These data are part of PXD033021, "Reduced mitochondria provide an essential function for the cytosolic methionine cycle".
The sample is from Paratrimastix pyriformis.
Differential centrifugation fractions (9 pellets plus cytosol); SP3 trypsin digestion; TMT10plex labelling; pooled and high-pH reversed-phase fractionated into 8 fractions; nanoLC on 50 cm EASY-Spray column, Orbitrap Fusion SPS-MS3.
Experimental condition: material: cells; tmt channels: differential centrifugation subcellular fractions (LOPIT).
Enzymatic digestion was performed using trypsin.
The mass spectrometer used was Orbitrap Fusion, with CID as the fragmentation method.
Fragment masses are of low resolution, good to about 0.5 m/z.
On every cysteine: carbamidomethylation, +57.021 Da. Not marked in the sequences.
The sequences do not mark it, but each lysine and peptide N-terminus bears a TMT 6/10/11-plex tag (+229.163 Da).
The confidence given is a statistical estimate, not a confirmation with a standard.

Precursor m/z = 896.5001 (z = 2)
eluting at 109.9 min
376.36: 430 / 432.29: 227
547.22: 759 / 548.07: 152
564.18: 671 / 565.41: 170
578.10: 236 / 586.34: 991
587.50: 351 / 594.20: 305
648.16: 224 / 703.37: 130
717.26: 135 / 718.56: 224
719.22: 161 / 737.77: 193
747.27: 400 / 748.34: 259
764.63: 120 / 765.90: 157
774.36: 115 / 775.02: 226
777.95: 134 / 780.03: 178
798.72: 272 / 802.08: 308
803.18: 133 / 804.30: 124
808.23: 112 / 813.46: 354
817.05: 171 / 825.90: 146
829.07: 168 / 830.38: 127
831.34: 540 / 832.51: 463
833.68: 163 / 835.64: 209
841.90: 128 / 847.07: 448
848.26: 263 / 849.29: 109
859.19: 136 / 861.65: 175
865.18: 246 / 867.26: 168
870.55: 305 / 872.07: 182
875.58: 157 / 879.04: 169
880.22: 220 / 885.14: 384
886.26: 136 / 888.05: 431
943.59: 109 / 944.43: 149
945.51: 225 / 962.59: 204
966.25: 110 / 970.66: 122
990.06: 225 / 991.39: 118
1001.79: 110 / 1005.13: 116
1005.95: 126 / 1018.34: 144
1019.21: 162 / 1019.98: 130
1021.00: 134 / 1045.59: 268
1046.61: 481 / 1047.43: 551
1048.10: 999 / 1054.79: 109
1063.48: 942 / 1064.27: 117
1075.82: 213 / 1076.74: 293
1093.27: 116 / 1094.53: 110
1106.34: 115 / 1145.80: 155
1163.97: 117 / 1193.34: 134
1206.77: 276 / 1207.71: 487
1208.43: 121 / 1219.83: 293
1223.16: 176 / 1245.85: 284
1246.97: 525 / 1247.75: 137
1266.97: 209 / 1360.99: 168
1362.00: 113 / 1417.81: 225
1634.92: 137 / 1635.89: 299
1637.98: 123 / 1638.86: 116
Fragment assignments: 376.36 y1; 432.29 b2; 547.22 b3; 548.07 b3 13C; 586.34 y3; 587.50 y3 13C; 648.16 b4; 717.26 y4; 747.27 b5; 774.36 y5; 830.38 b6-H2O; 831.34 y6; 944.43 y7; 1018.34 b8; 1045.59 y8; 1245.85 y10
Candidate: SDDTVTLGGMPIK
Probability correct: 99%
Modifications: only the fixed ones
Molecular formula: C72[13C]8H136N16[15N]2O25S
Calculated mass: 1790.9854 Da
Precursor mass error: +0.1 ppm
Backbone bonds with an ion: 10 of 12
Precursor neutral mass: 1790.986 Da
Specificity: one end was not made by the enzyme
Order not fixed by the main ion series: S1-D2, P11-I12